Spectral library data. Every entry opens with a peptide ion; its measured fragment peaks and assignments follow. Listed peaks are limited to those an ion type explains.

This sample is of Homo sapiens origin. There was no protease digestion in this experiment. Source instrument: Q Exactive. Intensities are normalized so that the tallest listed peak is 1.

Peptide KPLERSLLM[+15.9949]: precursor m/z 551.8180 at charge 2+
- 974.534,1.00 <y8>
- 1102.625,0.90 <prec>
- 910.534,0.47 <y8-CH4SO>
- 877.479,0.22 <y7>
- 937.588,0.20 <b8>
- 764.394,0.11 <y6>
- 956.522,0.11 <y8-H2O>
- 166.053,0.10 <y1>
- 542.813,0.09 <prec-H2O++>
- 813.482,0.07 <y7-CH4SO>
- 824.501,0.07 <b7>
- 696.405,0.04 <int(PLERSL)>
- 279.137,0.03 <y2>
- 920.560,0.03 <b8-NH3>
- 796.504,0.03 <a7>
- 226.155,0.03 <b2>
- 321.229,0.02 <b3-H2O>
- 635.355,0.02 <y5>
- 700.399,0.02 <y6-CH4SO>
- 807.471,0.02 <b7-NH3>
- 909.583,0.01 <a8>
- 209.129,0.01 <b2-NH3>
How sure: confident

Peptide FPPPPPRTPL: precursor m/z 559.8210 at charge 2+
- 874.515,1.00 <y8>
- 777.462,0.36 <y7>
- 971.563,0.19 <y9>
- 217.133,0.18 <a2>
- 245.128,0.11 <b2>
- 680.408,0.10 <y6>
- 340.708,0.03 <y6++>
- 195.113,0.03 <int(PP)>
- 132.102,0.02 <y1>
- 254.161,0.02 <int(PR)>
- 583.360,0.02 <y5>
- 857.486,0.02 <y8-NH3>
- 342.181,0.02 <b3>
How sure: confident